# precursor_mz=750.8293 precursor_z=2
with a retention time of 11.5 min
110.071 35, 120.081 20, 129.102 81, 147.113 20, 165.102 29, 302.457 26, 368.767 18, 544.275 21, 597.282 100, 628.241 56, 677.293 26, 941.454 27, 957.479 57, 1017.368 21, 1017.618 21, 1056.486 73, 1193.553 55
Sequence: FC[+57.0215]HDEQEAHTVK (confident)
PTMs: carbamidomethylation on C2 | Chemical formula: C63H93N19O22S | Theoretical neutral mass: 1499.6463 Da | Intensity explained: 75% | Bond coverage: 7 of 11 | Measured neutral mass: 1499.644 Da | Order taken from the database: E5-A8, H9-T10
Matched peaks: immonium H = 110.071; immonium F = 120.081; y1-18 = 129.102; y1 = 147.113; y10^2 = 597.282; b10^2 = 628.241; y11^2 = 677.293; y8 = 941.454; b8 = 1017.368; y9 = 1056.486; y10 = 1193.553

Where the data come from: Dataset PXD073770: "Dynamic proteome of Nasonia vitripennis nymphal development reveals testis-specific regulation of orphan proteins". Origin (species): Nasonia vitripennis. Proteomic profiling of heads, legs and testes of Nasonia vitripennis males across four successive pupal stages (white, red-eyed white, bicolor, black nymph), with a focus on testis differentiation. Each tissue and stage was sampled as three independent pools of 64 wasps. The peptides come from proteins digested with trypsin. Instrument | Q Exactive HF.